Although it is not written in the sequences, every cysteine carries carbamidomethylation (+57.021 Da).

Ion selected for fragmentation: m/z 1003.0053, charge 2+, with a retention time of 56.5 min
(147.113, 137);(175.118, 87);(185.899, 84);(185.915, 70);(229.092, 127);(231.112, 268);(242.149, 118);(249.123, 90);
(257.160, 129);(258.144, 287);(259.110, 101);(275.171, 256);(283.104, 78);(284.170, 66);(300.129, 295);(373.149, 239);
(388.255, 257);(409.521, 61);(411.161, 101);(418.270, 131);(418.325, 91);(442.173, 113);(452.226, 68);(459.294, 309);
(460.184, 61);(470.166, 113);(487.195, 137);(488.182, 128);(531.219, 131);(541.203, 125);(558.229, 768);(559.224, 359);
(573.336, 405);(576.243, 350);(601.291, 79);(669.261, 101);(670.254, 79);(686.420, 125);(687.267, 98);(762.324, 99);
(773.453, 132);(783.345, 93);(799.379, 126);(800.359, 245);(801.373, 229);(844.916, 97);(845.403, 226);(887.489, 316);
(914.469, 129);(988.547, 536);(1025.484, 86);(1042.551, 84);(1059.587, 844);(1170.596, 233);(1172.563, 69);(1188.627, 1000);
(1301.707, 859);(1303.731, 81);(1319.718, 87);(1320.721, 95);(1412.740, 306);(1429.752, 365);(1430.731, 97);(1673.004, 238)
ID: EFNNAQLEATNSLNAIQK
Assignment confidence: confident, 99%
Mods: none | Error: +2.4 ppm | Explained intensity: 73% | Cleavages seen: 13 of 17 | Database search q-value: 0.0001 | Protein's organism: Drosophila melanogaster | Neutral mass: 2003.996 Da | Residues the ladder does not order: E1-A5
Fragment matches: 147.113 y1, 229.092 int(NN), 242.149 int(QL), 249.123 a2, 257.160 y2-H2O, 258.144 y2-NH3, 259.110 b2-H2O, 275.171 y2, 300.129 int(NNA), 373.149 b3-H2O, 388.255 y3, 459.294 y4, 487.195 b4-H2O, 488.182 b4-NH3, 558.229 b5-H2O, 559.224 b5-NH3, 573.336 y5, 576.243 b5, 686.420 y6, 687.267 b6-NH3, 773.453 y7, 799.379 b7-H2O, 800.359 b7-NH3, 887.489 y8, 988.547 y9, 1042.551 y10-NH3, 1059.587 y10, 1170.596 y11-H2O, 1188.627 y11, 1301.707 y12, 1412.740 y13-NH3, 1429.752 y13

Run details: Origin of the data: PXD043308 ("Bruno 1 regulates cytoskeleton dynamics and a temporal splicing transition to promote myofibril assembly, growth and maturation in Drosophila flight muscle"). organism=Drosophila melanogaster. The sample: material: flight muscle. Digestion of the proteins employed trypsin. Instrument: Q Exactive HF (fragmentation by HCD).